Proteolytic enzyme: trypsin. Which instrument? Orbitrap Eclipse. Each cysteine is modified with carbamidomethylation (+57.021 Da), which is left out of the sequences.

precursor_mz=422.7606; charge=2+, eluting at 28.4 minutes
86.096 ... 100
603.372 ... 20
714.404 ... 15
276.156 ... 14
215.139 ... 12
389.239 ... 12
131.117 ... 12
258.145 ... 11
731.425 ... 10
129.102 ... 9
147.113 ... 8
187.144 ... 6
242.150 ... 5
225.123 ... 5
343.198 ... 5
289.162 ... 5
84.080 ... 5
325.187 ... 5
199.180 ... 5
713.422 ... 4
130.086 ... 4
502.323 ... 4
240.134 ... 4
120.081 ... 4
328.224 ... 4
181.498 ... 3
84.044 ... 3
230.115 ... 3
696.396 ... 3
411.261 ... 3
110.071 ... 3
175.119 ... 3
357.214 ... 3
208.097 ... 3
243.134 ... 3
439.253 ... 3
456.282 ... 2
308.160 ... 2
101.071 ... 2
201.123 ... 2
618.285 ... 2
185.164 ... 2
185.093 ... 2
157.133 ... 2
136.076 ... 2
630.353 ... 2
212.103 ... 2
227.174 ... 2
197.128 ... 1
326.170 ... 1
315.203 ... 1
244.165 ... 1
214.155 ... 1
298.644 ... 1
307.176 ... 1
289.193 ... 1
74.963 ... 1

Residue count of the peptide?
Number of residues: 7.

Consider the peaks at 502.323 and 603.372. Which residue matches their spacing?
Gap: 101.049 | Match: threonine (T) | Residue mass: 101.048

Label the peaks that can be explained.
immonium E-H2O (84.044) | immonium K-NH3 (84.080) | immonium L/I (86.096) | immonium Q (101.071) | y1-H2O+ (129.102) | y1-NH3+ (130.086) | y1+ (147.113) | internal TL-CO (187.144) | internal TL-H2O (197.128) | internal LI-CO (199.180) | internal QT-H2O (212.103) | a2+ (214.155) | internal TL (215.139) | b2-NH3+ (225.123) | internal LI (227.174) | internal QT (230.115) | b2+ (242.150) | internal IE (243.134) | y2-H2O+ (258.145) | y2+ (276.156) | a3+ (315.203) | b3-H2O+ (325.187) | b3-NH3+ (326.170) | internal TLI (328.224) | b3+ (343.198) | y6-H2O++ (357.214) | y3+ (389.239) | b4-NH3+ (439.253) | b4+ (456.282) | y4+ (502.323) | y5+ (603.372) | y6-H2O+ (713.422) | y6-NH3+ (714.404) | y6+ (731.425)

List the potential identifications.
1. IQTLIEK	99%

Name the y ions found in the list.
y1, y2, y3, y4, y5 and y6.

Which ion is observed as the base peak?
Assignment for m/z 86.096: immonium L/I, i.e. the immonium ion of leucine or isoleucine.